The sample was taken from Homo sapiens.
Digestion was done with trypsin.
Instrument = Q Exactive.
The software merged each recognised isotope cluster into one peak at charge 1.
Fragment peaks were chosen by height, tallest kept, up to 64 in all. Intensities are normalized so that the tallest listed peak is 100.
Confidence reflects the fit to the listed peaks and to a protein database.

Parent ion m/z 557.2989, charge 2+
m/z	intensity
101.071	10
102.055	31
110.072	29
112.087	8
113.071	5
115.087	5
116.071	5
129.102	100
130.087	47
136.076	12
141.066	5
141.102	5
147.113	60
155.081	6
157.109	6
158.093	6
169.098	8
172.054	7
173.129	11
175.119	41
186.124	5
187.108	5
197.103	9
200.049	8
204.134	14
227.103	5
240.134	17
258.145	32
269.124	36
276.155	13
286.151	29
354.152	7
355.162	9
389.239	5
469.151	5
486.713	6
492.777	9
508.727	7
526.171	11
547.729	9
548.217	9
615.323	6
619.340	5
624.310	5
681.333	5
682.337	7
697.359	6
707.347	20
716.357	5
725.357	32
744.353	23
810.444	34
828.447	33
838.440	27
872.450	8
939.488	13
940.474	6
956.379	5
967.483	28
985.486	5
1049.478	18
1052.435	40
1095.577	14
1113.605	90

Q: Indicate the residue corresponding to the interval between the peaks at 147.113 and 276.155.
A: Peak-to-peak difference 129.042; matches glutamate (E), residue mass 129.043.

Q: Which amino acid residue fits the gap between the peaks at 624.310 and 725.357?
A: That is a gap of 101.047, so it matches threonine (T) (residue mass 101.048).

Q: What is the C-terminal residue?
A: The residue is lysine (K).

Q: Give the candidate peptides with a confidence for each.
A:
* ERPPSGTLEK (confidence 0.99)

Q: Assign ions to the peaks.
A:
a1 102.055
immonium R-17 112.087
y1-18 129.102
y1-17 130.087
y1 147.113
y2-18 258.145
b2-17 269.124
y2 276.155
b2 286.151
y3 389.239
y9^2 492.777
b6 624.310
a7 697.359
b7-18 707.347
b7 725.357
a8 810.444
y8 828.447
b8 838.440
a9 939.488
b9 967.483

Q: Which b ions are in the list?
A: b2, b6, b7, b8 and b9.